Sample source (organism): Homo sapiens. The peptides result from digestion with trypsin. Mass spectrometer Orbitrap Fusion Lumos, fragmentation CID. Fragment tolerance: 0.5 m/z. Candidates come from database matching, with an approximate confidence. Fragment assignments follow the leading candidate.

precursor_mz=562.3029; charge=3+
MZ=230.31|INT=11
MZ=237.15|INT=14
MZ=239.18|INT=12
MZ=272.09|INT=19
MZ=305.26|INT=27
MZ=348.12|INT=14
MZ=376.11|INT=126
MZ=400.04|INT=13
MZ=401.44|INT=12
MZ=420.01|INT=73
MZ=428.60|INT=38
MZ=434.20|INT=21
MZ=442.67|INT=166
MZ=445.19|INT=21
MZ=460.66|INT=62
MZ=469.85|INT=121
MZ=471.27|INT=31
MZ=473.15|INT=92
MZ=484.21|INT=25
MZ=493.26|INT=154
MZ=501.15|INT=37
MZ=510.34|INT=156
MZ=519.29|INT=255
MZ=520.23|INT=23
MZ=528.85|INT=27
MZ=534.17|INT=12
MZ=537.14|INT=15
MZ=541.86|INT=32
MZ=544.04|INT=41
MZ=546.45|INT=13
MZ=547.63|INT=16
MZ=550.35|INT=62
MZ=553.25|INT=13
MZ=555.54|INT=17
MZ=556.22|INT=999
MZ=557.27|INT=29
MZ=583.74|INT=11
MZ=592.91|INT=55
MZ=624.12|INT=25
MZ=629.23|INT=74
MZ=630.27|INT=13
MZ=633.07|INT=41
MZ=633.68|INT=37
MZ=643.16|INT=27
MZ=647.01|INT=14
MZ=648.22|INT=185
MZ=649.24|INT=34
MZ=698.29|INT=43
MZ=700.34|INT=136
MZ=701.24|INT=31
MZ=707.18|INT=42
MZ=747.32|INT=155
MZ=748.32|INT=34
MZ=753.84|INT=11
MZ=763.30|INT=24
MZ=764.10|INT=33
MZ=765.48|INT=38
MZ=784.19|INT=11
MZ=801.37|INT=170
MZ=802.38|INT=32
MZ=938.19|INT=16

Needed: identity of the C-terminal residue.
Arginine (R)

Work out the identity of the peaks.
501.15: y4 | 629.23: y5 +Q | 700.34: y6 +A | 801.37: y7 +T | 469.85: y8²⁺ +H | 420.01: b1 +[TMTpro]-D | 648.22: b3 +VE | 747.32: b4 +V | 442.67: b5²⁺ +H | 493.26: b6²⁺ +T | 528.85: b7²⁺ +A | 592.91: b8²⁺ +Q | 643.16: b9²⁺ +T | 707.18: b10²⁺ +Q | 510.34: y9-H2O²⁺ | 698.29: b10-H2O²⁺ | 519.29: b2 or y9²⁺ | 556.22: prec-H2O³⁺ | 649.24: b3 M+1 | 701.24: y6 M+1 | 748.32: b4 M+1 | 802.38: y7 M+1

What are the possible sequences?
[TMTpro]-DVEVHTAQTQPR (confident)